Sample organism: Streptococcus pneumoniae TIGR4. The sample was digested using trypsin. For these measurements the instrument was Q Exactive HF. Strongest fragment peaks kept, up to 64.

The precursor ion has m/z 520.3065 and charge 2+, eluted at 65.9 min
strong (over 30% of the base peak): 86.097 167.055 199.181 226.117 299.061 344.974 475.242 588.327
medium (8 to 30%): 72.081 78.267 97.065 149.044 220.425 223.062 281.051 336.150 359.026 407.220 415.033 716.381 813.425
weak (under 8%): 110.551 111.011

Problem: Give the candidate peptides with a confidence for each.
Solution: LIPQLGWGR
Match confidence: 99%
Close rivals: n/a

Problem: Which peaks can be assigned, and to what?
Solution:
  86.097 immonium L/I
  199.181 a2+
  407.220 y7++
  475.242 y4+
  588.327 y5+
  716.381 y6+
  813.425 y7+

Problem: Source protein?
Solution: Potassium uptake protein, Trk family (SP_0078, A0A0H2UMW5), residues 157 to 165.

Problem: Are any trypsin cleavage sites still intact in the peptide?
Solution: No missed sites.

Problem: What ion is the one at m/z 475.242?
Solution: The peak at m/z 475.242 is assigned to y4+, which represents the last 4 residues (GWGR), charge 1+.